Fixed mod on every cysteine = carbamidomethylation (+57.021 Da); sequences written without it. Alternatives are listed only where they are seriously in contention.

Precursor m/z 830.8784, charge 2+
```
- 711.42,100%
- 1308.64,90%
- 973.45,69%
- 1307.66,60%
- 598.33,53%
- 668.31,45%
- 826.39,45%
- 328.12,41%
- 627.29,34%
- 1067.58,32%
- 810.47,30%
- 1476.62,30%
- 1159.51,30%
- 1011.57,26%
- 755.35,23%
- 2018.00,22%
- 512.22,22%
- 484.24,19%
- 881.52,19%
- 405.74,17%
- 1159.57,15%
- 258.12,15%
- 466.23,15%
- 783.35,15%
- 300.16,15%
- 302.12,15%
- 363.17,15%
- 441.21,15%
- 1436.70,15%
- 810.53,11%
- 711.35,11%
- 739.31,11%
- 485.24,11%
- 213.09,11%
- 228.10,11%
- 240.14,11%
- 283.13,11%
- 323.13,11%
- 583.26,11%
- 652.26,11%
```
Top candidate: ALDSDWFAQTYMGR (confidence 99%)
Modifications: none
Calculated monoisotopic mass: 1659.7351 Da
Intensity explained: 23%
Bonds covered: 7 of 13
Observed mass: 1659.742 Da
Annotation: 363.17: y3; 627.29: y5; 755.35: y6; 826.39: y7; 973.45: y8; 1159.51: y9; 1476.62: y12

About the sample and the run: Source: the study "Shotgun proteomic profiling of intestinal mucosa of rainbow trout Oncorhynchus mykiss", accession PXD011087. Sample species: Oncorhynchus mykiss. Experimental condition: material: posterior intestinal mucosa; treatment: mock exposure (sterile tryptic soya broth); time: 3 days post exposure; extract: FASP tryptic digest. Peptides were generated by digestion with trypsin. The measurements were made on TripleTOF 5600.